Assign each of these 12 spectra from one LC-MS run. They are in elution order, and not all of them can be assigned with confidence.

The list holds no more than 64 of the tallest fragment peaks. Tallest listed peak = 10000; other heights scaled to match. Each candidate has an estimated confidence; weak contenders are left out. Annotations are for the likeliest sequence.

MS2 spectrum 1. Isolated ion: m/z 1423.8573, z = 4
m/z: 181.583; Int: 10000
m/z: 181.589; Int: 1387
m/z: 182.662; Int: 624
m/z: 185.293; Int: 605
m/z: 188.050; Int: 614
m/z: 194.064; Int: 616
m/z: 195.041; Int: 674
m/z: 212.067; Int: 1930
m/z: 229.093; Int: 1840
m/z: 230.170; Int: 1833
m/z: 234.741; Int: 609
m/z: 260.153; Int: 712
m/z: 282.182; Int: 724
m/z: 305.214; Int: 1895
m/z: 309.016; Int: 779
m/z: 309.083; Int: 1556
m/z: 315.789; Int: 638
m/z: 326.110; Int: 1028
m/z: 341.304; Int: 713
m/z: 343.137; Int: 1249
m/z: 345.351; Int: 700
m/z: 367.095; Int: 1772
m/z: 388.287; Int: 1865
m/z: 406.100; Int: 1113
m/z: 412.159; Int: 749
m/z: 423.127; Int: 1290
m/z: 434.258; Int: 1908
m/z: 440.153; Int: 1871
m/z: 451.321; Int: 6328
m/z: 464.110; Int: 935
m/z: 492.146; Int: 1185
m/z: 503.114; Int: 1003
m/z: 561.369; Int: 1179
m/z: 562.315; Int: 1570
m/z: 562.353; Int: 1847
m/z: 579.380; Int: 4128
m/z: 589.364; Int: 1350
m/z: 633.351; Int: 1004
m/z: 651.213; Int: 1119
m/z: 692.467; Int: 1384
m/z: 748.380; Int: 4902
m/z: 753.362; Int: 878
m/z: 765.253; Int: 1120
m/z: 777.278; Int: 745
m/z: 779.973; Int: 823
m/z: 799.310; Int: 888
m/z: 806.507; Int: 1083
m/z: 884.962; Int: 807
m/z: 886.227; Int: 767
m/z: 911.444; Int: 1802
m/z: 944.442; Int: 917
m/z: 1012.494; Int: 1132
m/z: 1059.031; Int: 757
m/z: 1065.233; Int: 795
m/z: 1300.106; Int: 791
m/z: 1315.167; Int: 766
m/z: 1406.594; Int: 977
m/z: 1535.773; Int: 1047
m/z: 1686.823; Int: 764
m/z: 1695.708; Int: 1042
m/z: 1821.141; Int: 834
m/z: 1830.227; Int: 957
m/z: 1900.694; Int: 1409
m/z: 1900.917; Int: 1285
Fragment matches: -
Sequences that fit: no reliable match

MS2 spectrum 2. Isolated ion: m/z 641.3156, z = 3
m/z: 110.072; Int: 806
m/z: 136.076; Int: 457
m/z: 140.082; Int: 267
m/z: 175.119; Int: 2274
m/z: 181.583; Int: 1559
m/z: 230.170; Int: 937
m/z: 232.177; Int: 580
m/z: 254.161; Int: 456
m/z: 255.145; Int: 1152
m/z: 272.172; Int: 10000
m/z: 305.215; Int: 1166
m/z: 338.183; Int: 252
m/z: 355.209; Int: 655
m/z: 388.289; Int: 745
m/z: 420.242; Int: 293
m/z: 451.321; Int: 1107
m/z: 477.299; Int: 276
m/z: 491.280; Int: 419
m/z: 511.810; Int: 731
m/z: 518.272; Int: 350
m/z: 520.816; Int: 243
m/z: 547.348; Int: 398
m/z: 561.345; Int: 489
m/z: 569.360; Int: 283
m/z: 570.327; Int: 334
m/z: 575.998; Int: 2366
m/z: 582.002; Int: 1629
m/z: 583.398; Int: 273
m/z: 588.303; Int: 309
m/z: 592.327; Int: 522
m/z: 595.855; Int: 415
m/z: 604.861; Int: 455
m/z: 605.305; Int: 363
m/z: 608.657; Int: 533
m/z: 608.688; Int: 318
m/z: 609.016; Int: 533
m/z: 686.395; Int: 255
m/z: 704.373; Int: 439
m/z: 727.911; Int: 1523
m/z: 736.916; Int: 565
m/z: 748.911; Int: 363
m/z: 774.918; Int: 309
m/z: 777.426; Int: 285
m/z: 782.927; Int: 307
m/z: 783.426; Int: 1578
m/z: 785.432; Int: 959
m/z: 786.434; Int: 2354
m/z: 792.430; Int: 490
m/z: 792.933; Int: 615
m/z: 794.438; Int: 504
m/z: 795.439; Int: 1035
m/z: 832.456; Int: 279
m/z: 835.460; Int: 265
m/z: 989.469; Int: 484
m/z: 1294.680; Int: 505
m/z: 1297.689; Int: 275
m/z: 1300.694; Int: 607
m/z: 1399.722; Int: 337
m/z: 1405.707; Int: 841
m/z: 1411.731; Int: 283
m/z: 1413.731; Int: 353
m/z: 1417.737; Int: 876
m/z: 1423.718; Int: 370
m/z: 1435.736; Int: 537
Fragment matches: imm(Y) 136.076; y1 175.119; y2-H2O 254.161; y2-NH3 255.145; y2 272.172; cleaved tag 305.215; y3-H3PO4 355.209; b3(2+) 477.299; b4-H3PO4(2+) 511.810; y4-H3PO4 518.272; b5-H3PO4(2+) 561.345; b6-H3PO4(2+) 604.861; y5-H3PO4 605.305; precursor-H3PO4(3+) 608.657; b7-H3PO4(2+) 686.395; y6-H3PO4 704.373
Sequences that fit:
* [TMTpro]-K[TMTpro]SES[Phospho]VSYT[Phospho]PR	0.70
* anything else	0.30

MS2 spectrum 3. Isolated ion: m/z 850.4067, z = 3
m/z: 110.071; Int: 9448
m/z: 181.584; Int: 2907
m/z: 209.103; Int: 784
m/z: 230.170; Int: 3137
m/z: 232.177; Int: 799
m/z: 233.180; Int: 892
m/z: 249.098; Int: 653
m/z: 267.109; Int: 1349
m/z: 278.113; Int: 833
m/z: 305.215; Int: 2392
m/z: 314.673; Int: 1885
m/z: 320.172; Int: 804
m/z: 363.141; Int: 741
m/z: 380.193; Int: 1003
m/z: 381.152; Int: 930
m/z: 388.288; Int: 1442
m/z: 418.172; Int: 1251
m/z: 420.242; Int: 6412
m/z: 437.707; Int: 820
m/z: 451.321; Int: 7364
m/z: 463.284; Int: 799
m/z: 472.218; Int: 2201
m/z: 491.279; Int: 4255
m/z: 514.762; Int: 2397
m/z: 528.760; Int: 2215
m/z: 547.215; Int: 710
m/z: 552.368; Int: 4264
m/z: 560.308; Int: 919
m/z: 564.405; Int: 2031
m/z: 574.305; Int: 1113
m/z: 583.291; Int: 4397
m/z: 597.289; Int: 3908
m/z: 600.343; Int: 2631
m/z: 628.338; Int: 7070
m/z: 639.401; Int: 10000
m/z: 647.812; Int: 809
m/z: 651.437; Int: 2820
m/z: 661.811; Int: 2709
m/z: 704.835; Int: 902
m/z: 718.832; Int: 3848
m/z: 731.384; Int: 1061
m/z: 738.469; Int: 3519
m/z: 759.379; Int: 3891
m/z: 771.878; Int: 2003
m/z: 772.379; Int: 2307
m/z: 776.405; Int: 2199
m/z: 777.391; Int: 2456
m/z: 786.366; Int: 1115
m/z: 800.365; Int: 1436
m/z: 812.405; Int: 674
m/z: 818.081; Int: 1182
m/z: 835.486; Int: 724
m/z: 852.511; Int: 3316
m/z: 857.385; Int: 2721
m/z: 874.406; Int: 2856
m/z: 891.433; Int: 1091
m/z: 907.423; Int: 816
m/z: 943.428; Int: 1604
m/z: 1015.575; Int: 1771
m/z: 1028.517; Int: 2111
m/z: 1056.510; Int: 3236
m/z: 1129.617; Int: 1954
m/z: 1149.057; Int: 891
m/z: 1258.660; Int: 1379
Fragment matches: -
Sequences that fit: no confident match

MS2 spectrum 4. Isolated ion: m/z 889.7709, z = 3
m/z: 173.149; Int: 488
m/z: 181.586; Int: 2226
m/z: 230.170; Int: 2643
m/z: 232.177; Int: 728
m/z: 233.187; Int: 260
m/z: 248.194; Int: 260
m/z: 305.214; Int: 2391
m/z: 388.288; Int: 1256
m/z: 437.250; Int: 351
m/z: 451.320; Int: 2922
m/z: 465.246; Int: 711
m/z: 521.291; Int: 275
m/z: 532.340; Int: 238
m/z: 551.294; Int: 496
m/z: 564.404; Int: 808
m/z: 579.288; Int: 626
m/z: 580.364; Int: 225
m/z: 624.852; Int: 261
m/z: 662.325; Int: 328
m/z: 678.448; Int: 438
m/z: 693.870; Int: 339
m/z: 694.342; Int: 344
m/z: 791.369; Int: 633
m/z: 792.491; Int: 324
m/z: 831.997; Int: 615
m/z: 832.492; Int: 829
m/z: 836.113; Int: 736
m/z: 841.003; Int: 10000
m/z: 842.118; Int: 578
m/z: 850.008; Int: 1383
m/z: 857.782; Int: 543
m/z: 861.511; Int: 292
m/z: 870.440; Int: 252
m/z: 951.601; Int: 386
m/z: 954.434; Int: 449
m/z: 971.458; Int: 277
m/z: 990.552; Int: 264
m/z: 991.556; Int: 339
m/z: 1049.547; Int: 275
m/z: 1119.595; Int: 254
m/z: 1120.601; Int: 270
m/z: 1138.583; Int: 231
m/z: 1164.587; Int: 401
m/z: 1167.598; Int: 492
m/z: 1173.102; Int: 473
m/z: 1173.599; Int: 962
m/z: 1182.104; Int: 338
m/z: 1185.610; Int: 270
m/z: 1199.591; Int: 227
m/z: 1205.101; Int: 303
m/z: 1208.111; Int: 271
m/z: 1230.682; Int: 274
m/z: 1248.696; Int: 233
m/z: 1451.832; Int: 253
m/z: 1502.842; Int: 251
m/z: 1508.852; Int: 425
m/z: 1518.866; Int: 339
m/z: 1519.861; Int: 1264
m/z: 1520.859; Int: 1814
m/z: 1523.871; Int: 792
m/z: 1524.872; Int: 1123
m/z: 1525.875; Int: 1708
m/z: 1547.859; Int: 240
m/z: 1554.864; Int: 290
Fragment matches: cleaved tag 305.214; a1 437.250; y1 451.320; b1 465.246; a2 551.294; y2 564.404; b2 579.288; b3-CH4SO 662.325; y3 678.448; b4-CH4SO 791.369; y4 792.491; y5-H3PO4 861.511; b5-CH4SO 954.434; y6-H3PO4 990.552; y7-H3PO4 1119.595; y7-H3PO4 isotope 1120.601
Sequences that fit:
* [TMTpro]-C[Carbamidomethyl]NM[Oxidation]EYK[TMTpro]EES[Phospho]NNIK[TMTpro]	0.80
* anything else	0.20

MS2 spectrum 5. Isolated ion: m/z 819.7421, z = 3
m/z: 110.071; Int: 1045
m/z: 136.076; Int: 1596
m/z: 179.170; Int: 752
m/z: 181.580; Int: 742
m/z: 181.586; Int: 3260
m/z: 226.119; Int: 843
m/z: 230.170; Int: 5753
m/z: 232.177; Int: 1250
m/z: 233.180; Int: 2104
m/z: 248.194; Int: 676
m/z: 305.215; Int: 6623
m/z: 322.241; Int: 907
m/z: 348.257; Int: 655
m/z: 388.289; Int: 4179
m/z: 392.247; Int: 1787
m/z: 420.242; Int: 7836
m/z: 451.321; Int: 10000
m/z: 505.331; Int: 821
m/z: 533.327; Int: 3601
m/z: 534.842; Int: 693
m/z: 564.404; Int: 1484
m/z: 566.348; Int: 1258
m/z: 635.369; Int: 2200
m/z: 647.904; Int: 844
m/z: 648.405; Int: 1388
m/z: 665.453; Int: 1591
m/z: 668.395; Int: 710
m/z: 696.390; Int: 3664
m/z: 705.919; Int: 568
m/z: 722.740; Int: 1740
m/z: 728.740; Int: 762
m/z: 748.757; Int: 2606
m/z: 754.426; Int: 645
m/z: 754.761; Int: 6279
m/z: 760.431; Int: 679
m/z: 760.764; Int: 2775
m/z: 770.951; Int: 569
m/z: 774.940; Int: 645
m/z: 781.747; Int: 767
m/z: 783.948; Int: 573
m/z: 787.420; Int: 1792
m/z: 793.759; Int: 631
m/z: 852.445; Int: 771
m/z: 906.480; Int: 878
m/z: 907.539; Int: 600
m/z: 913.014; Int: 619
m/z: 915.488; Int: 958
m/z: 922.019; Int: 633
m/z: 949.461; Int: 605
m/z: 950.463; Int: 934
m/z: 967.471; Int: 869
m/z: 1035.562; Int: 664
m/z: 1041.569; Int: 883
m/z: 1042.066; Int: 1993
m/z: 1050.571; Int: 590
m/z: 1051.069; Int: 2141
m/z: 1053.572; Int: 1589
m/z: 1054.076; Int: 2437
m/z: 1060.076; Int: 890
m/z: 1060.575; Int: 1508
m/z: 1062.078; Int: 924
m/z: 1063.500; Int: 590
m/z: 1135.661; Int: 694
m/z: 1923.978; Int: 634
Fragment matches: imm(Y) 136.076; cleaved tag 305.215; a1 392.247; b1 420.242; y1 451.321; a2 505.331; b2 533.327; y2 566.348; y3-H3PO4 635.369; y6-H3PO4(2+) 647.904; a3 668.395; b3 696.390; b5-H3PO4 852.445; b6-H3PO4 967.471
Sequences that fit:
* [TMTpro]-DIYSS[Phospho]DNIK[TMTpro]S[Phospho]DK[TMTpro]	0.35
* [TMTpro]-DIYS[Phospho]SDNIK[TMTpro]S[Phospho]DK[TMTpro]	0.15
* anything else	0.50
Localization is not certain.

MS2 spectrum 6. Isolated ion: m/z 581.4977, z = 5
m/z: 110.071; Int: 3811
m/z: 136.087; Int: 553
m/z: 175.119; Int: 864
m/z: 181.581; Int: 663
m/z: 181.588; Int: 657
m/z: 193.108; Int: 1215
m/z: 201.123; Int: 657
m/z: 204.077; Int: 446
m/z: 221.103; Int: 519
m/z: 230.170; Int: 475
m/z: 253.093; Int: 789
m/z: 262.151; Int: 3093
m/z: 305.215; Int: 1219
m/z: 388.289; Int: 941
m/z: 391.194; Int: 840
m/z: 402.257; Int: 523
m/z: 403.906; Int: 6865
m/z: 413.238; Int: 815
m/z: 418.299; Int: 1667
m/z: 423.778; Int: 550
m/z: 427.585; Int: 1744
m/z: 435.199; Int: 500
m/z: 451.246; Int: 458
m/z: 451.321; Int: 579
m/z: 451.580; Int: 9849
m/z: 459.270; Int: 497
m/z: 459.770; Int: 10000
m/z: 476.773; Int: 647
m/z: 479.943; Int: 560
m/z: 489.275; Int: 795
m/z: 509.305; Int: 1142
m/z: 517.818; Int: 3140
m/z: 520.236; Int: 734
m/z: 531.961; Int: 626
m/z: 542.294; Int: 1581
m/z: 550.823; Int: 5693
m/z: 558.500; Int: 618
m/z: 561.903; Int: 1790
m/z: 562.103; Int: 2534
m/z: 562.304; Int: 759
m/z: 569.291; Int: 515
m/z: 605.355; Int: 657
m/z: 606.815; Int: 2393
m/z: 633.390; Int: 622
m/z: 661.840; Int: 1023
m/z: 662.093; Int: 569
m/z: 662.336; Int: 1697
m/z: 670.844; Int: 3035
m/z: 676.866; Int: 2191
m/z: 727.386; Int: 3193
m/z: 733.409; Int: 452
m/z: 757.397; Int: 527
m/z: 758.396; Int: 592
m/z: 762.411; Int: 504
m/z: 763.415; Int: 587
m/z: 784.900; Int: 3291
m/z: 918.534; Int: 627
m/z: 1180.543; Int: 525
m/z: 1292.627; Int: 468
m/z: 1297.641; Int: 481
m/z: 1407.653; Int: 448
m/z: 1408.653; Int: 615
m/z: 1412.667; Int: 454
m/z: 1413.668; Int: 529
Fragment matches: cleaved tag 305.215; y3(2+) 391.194; b1 418.299; y1 451.321; b5(2+) 459.770; precursor-H3PO4(5+) 561.903; precursor-H3PO4(5+) isotope 562.103; precursor-H3PO4(5+) 2nd isotope 562.304; b3 633.390; b10(2+) 758.396; b5 918.534
Sequences that fit:
* [TMTpro]-INTRESDTFFLSLFM[Oxidation]Y[Phospho]SK[TMTpro]	0.25
* [TMTpro]-INTRESDTFFLSLFM[Oxidation]YS[Phospho]K[TMTpro]	0.15
* anything else	0.60
Localization is not certain.

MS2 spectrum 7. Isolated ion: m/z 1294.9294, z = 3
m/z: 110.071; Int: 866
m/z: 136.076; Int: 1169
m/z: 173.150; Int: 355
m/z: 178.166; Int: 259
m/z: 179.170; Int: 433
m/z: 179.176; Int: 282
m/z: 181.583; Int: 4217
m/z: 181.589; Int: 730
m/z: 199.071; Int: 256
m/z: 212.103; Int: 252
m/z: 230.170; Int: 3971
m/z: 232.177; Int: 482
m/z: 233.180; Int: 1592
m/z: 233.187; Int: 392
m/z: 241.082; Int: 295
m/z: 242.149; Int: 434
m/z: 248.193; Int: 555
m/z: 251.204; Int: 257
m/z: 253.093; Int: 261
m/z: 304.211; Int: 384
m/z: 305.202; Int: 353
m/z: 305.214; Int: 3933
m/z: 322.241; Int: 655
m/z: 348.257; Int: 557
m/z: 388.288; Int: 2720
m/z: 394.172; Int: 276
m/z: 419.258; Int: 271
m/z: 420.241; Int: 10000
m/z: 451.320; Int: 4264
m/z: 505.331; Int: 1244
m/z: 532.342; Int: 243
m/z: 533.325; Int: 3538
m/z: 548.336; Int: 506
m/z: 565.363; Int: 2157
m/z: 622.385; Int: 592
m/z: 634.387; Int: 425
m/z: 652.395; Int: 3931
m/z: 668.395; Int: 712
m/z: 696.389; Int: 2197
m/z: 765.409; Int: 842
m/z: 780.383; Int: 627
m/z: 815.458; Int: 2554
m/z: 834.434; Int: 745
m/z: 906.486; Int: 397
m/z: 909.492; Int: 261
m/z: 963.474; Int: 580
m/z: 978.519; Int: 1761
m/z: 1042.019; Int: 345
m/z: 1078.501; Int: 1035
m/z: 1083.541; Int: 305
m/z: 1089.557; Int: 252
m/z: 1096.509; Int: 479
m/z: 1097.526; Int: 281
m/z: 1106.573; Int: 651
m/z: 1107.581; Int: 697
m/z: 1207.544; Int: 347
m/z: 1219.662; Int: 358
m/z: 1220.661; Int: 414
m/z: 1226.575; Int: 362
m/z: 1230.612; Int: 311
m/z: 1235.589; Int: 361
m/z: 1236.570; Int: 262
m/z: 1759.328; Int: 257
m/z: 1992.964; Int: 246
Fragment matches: -
Sequences that fit: no reliable match

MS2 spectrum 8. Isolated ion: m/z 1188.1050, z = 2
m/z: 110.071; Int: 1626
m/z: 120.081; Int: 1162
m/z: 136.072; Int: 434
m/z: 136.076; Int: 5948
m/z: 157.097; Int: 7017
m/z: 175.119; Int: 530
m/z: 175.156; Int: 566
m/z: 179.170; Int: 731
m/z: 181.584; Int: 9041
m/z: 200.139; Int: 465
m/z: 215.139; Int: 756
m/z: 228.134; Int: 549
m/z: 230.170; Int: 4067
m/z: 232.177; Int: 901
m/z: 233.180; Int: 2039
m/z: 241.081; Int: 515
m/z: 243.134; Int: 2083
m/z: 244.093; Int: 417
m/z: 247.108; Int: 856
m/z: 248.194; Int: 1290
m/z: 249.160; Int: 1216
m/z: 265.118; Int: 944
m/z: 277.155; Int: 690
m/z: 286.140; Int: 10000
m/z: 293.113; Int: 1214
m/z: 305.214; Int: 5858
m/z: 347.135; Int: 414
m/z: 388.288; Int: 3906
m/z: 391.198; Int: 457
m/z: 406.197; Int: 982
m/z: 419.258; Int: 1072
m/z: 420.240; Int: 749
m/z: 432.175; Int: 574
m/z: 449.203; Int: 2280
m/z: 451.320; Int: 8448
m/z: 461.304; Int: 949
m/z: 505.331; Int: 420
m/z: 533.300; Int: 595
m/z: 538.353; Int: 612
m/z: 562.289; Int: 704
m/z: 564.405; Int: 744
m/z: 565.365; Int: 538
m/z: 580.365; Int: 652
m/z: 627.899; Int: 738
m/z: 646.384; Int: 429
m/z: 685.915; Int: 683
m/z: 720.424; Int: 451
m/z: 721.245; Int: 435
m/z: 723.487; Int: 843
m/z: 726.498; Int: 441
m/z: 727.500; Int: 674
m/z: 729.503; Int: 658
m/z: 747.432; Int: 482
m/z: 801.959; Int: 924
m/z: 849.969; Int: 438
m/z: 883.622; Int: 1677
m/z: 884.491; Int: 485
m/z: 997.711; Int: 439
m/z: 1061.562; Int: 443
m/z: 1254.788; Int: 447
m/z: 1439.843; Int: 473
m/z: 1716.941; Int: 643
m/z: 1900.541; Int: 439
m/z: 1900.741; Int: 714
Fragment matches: -
Sequences that fit: unknown

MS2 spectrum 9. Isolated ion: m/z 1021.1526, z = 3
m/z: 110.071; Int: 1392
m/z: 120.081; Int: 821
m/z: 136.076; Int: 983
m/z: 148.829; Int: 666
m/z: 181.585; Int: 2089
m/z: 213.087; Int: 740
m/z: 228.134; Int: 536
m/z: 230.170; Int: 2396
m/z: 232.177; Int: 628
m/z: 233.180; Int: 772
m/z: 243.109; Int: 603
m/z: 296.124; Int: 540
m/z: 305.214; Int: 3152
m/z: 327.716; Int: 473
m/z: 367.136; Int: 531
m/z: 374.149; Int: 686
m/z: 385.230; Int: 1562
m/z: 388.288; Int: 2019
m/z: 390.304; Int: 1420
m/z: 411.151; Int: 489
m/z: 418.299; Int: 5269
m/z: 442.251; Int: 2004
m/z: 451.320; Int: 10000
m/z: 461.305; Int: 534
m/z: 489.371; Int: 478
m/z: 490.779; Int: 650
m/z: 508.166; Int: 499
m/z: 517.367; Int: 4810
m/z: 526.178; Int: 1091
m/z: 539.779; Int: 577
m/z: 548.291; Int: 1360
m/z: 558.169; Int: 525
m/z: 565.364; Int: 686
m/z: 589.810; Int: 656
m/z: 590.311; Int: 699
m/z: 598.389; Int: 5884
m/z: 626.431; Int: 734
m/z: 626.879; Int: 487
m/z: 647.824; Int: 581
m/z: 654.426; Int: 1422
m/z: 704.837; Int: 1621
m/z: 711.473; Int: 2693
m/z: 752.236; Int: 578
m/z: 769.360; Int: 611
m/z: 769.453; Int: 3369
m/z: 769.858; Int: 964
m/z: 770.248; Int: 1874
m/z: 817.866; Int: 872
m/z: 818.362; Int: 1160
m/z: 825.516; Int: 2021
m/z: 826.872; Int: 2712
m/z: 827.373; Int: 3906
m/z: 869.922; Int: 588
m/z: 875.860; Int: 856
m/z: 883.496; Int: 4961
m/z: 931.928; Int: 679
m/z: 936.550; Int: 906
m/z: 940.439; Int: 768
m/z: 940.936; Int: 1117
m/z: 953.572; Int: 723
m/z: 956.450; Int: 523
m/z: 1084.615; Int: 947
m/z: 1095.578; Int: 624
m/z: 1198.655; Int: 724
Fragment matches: -
Sequences that fit: not identified

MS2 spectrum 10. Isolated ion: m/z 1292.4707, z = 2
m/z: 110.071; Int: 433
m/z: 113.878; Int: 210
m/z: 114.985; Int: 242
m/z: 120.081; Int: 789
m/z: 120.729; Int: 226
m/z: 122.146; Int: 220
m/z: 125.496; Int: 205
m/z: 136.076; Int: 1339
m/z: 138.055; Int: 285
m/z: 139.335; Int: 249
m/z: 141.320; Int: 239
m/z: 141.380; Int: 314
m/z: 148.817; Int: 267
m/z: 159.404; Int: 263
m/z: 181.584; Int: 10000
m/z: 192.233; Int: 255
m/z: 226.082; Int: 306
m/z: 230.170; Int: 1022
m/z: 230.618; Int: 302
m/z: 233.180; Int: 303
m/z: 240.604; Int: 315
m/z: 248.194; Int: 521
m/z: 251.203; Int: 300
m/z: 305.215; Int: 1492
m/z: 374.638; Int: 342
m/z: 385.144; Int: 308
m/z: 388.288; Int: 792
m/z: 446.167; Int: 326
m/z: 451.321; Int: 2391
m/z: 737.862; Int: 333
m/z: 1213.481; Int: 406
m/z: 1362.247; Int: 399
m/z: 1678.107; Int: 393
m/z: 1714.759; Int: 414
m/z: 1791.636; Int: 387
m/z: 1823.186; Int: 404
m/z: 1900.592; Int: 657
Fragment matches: -
Sequences that fit: none found

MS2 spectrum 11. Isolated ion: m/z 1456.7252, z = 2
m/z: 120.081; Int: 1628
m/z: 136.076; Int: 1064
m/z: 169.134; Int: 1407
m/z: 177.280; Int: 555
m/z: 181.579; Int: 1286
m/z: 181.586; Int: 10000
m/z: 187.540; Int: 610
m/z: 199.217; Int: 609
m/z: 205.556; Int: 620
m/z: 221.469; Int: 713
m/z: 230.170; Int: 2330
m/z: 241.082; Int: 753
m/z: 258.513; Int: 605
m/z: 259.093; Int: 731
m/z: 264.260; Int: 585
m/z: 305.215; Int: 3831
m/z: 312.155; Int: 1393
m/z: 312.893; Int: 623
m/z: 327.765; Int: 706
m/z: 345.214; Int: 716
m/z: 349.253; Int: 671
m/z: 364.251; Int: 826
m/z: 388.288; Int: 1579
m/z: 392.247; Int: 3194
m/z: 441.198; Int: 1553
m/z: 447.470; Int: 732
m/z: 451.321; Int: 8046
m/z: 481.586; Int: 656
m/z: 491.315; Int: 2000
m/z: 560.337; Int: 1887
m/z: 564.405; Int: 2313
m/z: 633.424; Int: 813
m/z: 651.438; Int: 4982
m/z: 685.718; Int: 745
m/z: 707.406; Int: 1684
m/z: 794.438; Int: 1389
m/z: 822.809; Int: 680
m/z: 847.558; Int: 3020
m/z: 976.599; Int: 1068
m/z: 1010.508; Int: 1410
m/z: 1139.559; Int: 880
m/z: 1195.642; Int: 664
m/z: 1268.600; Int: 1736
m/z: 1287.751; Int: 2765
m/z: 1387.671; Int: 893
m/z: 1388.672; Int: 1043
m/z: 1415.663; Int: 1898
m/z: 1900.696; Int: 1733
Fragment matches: -
Sequences that fit: unassigned

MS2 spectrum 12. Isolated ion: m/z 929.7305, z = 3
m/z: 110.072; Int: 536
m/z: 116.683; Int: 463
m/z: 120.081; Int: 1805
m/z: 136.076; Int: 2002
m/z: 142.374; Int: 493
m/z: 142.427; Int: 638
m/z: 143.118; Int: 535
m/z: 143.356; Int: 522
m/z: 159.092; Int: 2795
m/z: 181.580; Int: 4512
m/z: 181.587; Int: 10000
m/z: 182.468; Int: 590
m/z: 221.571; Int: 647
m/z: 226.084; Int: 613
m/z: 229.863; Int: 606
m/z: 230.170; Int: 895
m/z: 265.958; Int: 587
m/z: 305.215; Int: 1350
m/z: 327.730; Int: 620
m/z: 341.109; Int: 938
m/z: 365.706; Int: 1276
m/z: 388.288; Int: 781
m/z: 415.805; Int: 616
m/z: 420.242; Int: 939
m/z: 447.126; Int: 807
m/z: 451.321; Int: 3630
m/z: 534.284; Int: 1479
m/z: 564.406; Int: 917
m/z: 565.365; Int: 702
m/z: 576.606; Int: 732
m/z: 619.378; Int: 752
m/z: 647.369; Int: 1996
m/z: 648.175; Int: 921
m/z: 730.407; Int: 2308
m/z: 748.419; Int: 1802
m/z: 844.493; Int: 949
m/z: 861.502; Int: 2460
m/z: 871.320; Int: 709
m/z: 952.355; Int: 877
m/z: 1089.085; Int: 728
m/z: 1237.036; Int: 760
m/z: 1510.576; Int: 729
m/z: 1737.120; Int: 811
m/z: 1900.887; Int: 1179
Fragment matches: -
Sequences that fit: unassigned

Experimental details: Sample: Plasmodium falciparum 3D7. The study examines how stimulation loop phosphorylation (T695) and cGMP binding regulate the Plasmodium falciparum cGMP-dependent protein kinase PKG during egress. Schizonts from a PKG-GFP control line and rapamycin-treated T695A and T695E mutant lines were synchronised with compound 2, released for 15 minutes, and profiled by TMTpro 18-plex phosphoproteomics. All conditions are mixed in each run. The peptides result from digestion with trypsin. The peptide ions were fragmented by HCD; the mass spectrometer was Orbitrap Eclipse.